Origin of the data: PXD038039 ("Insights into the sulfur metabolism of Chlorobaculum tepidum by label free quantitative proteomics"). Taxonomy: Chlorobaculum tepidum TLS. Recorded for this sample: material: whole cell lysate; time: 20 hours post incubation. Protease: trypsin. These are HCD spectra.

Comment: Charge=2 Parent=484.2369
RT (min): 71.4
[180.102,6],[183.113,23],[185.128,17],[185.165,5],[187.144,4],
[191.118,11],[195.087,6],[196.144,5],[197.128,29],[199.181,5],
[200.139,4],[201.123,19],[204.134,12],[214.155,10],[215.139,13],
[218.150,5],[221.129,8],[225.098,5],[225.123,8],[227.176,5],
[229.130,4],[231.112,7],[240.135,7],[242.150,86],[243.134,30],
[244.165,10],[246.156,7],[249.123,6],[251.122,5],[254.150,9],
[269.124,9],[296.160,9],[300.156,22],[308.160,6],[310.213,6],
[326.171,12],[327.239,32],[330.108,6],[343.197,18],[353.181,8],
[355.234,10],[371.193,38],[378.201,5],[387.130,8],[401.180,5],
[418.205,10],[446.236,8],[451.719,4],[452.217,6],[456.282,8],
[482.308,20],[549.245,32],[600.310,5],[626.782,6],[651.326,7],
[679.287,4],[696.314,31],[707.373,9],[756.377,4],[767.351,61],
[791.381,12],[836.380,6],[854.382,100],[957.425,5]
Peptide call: ISAFMQDR
Match confidence: 0.99
Modified residues: none; Molecular formula: C41H66N12O13S; Calculated mass: 966.4593 Da; Matched intensity: 34%; Backbone bonds with an ion: 5 of 7; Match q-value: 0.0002; Protein match: NADH-quinone oxidoreductase subunit H (nuoH, Q8KEB9); Position in protein: 52-59; Organism: Chlorobaculum tepidum
Assignments: 418.205 -> y3, 549.245 -> y4, 696.314 -> y5, 767.351 -> y6, 854.382 -> y7, 201.123 -> b2, 401.180 -> y3-NH3, 679.287 -> y5-NH3, 836.380 -> y7-H2O, 183.113 -> b2-H2O, 254.150 -> b3-H2O, 244.165 -> a3